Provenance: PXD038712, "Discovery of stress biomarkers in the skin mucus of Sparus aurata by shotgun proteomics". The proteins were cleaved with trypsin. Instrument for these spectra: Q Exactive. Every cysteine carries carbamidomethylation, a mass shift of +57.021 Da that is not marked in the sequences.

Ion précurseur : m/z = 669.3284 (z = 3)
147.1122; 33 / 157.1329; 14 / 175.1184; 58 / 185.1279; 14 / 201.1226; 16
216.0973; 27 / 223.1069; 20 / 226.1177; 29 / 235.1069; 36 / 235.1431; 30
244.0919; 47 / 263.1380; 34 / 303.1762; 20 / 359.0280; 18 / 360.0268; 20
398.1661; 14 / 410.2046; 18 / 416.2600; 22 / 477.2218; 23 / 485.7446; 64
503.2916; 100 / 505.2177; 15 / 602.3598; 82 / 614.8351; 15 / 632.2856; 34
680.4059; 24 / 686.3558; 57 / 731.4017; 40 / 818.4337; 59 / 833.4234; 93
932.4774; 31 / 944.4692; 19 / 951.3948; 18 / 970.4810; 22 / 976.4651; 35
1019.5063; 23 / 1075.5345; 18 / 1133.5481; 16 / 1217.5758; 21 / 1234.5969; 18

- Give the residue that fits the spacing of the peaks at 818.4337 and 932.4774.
  The two peaks differ by 114.0437; this matches asparagine (N), residue mass 114.0429.

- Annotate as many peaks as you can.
  int AI-CO 157.1329 | y1 175.1184 | int AI 185.1279 | int SI 201.1226 | int TN 216.0973 | b3-H2O 226.1177 | int NE 244.0919 | y2 303.1762 | y3 416.2600 | y4 503.2916 | y5 602.3598 | y6 731.4017 | y7 818.4337 | y8 932.4774 | y9 1019.5063 | y10 1133.5481 | y11-NH3 1217.5758 | y11 1234.5969

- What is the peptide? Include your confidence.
  GSVNETAITNSNSEVSIQR
Confidence in the match: very strong

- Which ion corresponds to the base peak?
  It is y4 at m/z 503.2916: the last 4 residues (SIQR), charge 1+.